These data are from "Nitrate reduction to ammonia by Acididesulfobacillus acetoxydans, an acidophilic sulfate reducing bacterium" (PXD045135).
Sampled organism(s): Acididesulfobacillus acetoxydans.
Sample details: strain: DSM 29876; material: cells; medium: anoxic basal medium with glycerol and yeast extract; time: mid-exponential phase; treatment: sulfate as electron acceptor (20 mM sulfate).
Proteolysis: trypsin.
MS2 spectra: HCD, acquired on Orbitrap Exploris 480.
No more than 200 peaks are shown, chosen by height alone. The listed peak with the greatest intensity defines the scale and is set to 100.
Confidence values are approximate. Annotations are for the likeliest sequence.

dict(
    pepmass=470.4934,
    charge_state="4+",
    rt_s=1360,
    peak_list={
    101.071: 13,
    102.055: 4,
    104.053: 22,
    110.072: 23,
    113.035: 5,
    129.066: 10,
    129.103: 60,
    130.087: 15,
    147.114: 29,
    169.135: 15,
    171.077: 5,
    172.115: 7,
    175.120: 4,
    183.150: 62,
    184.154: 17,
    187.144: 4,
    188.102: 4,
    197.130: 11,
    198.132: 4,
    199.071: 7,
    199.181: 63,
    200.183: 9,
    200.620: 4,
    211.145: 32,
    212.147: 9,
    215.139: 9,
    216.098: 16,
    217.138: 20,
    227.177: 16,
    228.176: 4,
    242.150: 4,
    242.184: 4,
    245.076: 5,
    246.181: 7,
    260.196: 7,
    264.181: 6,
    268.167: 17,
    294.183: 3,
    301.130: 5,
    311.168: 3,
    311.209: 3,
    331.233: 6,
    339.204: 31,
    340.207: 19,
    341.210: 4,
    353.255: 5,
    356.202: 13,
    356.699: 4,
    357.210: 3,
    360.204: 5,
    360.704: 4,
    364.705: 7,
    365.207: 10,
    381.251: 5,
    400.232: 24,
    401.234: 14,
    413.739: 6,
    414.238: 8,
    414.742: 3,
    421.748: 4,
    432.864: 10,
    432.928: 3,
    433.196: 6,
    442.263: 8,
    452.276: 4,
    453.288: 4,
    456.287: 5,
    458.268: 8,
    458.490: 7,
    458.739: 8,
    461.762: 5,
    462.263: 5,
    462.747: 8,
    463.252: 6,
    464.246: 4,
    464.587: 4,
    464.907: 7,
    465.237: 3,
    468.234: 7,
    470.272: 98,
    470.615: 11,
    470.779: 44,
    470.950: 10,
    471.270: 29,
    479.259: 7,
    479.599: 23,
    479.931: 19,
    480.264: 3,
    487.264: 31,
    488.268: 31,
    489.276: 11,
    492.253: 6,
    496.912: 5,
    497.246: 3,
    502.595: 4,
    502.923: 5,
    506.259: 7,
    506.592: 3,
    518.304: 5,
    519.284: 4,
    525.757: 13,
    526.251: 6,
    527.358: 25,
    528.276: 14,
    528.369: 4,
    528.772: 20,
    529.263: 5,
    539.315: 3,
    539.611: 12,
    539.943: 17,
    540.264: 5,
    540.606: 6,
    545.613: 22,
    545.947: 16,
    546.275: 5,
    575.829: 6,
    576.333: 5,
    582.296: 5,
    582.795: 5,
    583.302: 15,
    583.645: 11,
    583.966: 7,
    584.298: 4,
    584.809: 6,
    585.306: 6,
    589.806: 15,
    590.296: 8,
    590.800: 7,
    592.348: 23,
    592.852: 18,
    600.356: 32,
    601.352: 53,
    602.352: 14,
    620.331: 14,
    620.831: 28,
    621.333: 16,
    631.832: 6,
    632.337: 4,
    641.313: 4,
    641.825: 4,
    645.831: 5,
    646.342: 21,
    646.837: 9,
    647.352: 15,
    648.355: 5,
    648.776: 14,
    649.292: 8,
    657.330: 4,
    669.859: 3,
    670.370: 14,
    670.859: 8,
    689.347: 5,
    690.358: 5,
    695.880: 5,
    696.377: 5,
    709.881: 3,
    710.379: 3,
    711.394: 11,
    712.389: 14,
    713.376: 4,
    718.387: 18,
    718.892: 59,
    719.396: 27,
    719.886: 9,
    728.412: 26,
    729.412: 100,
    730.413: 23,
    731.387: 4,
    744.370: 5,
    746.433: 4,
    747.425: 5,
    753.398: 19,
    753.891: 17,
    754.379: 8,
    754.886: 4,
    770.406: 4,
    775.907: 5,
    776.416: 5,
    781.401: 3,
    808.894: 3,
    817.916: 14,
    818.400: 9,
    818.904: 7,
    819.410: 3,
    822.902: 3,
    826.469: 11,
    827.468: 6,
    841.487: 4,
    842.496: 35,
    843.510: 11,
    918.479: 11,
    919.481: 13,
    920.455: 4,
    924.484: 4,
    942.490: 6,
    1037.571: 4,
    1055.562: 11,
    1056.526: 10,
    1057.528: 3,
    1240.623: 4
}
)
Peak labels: 147.114: y1, 360.204: y5(2+), 468.234: y7(2+), 525.757: y8(2+), 589.806: y9(2+), 646.342: y10(2+), 695.880: y11(2+), 753.398: y12(2+), 502.595: y12(3+), 817.916: y13(2+), 545.613: y13(3+), 583.302: y14(3+), 526.251: b13(3+), 129.103: y1-H2O, 130.087: y1-NH3, 217.138: a2, 102.055: imm E, 104.053: imm M, 360.704: y5(2+) isotope, 545.947: y13(3+) isotope, 696.377: y11(2+) isotope
Candidates, best first:
1. MIEDVLKDSEERMRK - strong, 90%
Chemical formula: C77H135N23O27S2 | From protein: Ribosome-recycling factor (frr, A0A8S0WHA8) | Protein positions: 1-15 | Organism: Acididesulfobacillus acetoxydans | Residues the ladder does not order: S9-E10, E11-M13